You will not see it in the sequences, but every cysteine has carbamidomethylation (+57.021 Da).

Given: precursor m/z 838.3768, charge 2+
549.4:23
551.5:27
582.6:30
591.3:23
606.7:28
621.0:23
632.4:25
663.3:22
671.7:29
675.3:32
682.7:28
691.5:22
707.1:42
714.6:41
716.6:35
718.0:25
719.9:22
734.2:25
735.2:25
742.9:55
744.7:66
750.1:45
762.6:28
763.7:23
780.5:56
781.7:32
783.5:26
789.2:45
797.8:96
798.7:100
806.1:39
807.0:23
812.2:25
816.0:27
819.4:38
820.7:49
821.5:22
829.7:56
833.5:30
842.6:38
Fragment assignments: {"762.6": "y10", "833.5": "y11 +A", "744.7": "y17(2+) or b7", "829.7": "parent-18(2+)"}
Interpretation: STHSCGNVAGGAGSSGAAK [very likely, 90%]
Molecular formula: C64H106N24O27S
Calculated mass: 1674.7380 Da
Precursor mass error: +0.6 ppm
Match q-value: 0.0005
Organism: Toxoplasma gondii
Neutral mass: 1674.739 Da
Order taken from the database: S1-V8, G10-K19

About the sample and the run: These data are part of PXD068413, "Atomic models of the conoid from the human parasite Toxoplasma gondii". Origin (species): Toxoplasma gondii. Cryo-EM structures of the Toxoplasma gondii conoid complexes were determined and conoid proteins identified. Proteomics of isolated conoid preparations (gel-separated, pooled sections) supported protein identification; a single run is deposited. The digest was prepared with trypsin. The instrument was Orbitrap Eclipse. Fragments were measured at unit resolution, so match them within 0.5 m/z.